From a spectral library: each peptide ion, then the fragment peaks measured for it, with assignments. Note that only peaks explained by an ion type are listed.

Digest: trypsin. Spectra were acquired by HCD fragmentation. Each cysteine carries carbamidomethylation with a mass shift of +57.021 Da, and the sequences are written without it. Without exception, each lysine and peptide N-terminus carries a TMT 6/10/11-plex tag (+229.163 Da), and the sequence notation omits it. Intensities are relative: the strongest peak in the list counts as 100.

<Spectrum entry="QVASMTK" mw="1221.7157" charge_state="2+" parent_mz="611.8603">
<mz>230.169 330.232 358.226 376.273 429.299 457.294 459.308 477.320 500.335 528.330 587.366 597.351 608.361 615.362 695.390 718.405 728.391 746.402 766.426 847.446 865.500</mz>
<intensity>100.0 34.2 73.7 20.1 12.7 32.1 2.8 16.6 2.4 28.4 4.7 4.7 11.7 25.7 17.7 5.7 3.4 11.1 20.1 3.3 13.7</intensity>
<ion>"whole tag" "a1" "b1" "y1" "a2" "b2" "y2-H2O" "y2" "a3" "b3" "a4" "b4-H2O" "y3" "b4" "y4" "a5" "b5-H2O" "b5" "y5" "b6" "y6"</ion>
</Spectrum>
Assignment confidence: 99%

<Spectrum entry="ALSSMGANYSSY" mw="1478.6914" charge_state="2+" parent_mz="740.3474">
<mz>136.075 147.075 175.070 182.080 186.086 230.169 243.107 251.101 269.112 273.211 301.205 347.133 386.294 414.289 473.325 483.309 501.320 560.357 570.340 588.351 691.395 701.380 719.389 776.411 819.453 847.447 933.494 961.489</mz>
<intensity>100.0 7.7 9.1 25.9 3.7 68.1 3.9 6.9 15.6 21.7 54.5 5.3 6.3 18.8 3.2 5.4 32.3 9.1 20.0 57.6 12.5 6.6 25.3 69.2 19.5 40.9 9.1 37.9</intensity>
<ion>"Imm-Y" "SS-CO internal" "SS internal" "y1" "AN internal" "whole tag" "GAN internal" "y2-H2O" "y2" "a1" "b1" "SMGA internal" "a2" "b2" "a3" "b3-H2O" "b3" "a4" "b4-H2O" "b4" "a5" "b5-H2O" "b5" "b6" "a7" "b7" "a8" "b8"</ion>
</Spectrum>
Assignment confidence: 99%